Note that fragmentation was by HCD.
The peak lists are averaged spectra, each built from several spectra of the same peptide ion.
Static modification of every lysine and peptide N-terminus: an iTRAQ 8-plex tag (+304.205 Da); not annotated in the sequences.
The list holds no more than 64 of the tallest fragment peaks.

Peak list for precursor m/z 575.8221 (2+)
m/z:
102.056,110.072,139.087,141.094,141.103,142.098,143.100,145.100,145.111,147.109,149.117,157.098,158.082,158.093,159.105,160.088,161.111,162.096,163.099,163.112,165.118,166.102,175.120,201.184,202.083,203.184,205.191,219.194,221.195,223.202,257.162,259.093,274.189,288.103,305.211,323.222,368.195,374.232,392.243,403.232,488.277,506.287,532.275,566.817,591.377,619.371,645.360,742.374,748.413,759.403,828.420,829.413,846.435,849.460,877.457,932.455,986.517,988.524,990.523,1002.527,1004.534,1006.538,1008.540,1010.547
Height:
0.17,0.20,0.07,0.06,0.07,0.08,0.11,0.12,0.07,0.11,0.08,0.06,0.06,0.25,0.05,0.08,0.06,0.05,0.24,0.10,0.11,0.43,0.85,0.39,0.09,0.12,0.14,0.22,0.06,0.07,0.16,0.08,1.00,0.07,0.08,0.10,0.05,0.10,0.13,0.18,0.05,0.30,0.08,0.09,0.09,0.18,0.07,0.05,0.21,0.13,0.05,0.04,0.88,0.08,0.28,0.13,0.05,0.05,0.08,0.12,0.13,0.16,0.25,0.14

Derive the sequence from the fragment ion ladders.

The precursor ion at m/z 575.8221 carries charge 2+, so its neutral mass is 1149.630 Da.

y series, reading in from the C-terminus, initial value water plus a proton (19.018):
y1 175.120: +156.102 = R
y2 274.189: +99.069 = V
y3 403.232: +129.043 = E
y4 532.275: +129.043 = E
y5 645.360: +113.085 = L/I
y6 759.403: +114.043 = N
MH+ exceeds the last y ion by 391.23, corresponding to S with the terminal +304.21

b ions read from the N-terminal end; the starting point is a proton (1.007):
b1 392.243: +391.236 = S with the terminal +304.21
b2 506.287: +114.044 = N
b3 619.371: +113.084 = L/I
b4 748.413: +129.042 = E
b5 877.457: +129.044 = E
Last b -> MH+ - H2O (whole peptide): 255.17 = a gap (could be R + V, in either order)

The spectrum is assigned to SNIEEVR, calculated mass 1149.630 Da. Note that the steps do not separate L from I.

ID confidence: 99%
Matched peaks: 175.120 [y1]; 274.189 [y2]; 403.232 [y3]; 532.275 [y4]; 645.360 [y5]; 759.403 [y6]; 392.243 [b1]; 506.287 [b2]; 619.371 [b3]; 748.413 [b4]; 877.457 [b5]; 158.093 [y1-NH3]; 257.162 [y2-NH3]; 742.374 [y6-NH3]; 488.277 [b2-H2O]; 591.377 [a3]; 849.460 [a5]; 566.817 [precursor-H2O++]; 259.093 [int EE]; 102.056 [immonium E]; 305.211 [cleaved tag]